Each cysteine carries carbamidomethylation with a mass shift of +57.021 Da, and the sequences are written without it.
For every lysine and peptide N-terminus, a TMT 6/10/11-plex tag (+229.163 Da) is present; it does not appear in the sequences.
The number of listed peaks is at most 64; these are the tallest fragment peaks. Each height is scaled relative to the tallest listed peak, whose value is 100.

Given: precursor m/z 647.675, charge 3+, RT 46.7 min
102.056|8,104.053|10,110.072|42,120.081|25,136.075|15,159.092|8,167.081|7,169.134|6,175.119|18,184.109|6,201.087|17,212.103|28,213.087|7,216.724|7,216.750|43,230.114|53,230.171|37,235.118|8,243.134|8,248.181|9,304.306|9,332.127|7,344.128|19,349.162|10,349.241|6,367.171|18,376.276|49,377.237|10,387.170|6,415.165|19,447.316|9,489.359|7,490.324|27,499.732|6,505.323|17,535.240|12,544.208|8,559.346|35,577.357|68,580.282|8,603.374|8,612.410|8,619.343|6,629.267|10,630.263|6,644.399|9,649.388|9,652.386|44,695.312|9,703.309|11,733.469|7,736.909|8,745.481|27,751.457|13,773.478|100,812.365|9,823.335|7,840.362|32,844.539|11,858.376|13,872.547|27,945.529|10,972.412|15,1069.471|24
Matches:
  FLSPVVPNYDNVHPN (99%)
Chemical formula: C87[13C]4H134N21[15N]O25; Theoretical neutral mass: 1939.9995 Da; Share of listed intensity explained: 59%; Backbone bonds with an ion: 11 of 14; From protein: Eukaryotic translation initiation factor 3 subunit L (Eif3l, A0A8I5ZLD0); Location: 477-491; Organism: Rattus norvegicus; Order taken from the database: P4-V5, N11-V12, P14-N15
Peak labels: 230.114 is y2 +PN; 367.171 is y3 +H; 580.282 is y5 +NV; 695.312 is y6 +D; 858.376 is y7 +Y; 972.412 is y8 +N; 1069.471 is y9 +P; 535.240 is y9++; 377.237 is b1 +F; 490.324 is b2 +L; 577.357 is b3 +S; 773.478 is b5 +PV; 872.547 is b6 +V; 212.103 is y2-H2O; 213.087 is y2-NH3; 349.162 is y3-H2O; 840.362 is y7-H2O; 559.346 is b3-H2O; 349.241 is a1; 745.481 is a5; 235.118 is int. HP; 703.309 is int. PNYDNV; 110.072 is imm. H; 120.081 is imm. F; 136.075 is imm. Y; 230.171 is whole tag

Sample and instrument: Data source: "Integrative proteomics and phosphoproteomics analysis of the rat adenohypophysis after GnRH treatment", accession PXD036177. The sample was obtained from Rattus norvegicus. Sample details: material: adenohypophysis; multiplexed conditions: negative control and GnRH (gonadorelin) treated. The peptides come from proteins digested with trypsin. Fragmentation was carried out by HCD, with Q Exactive HF as the instrument.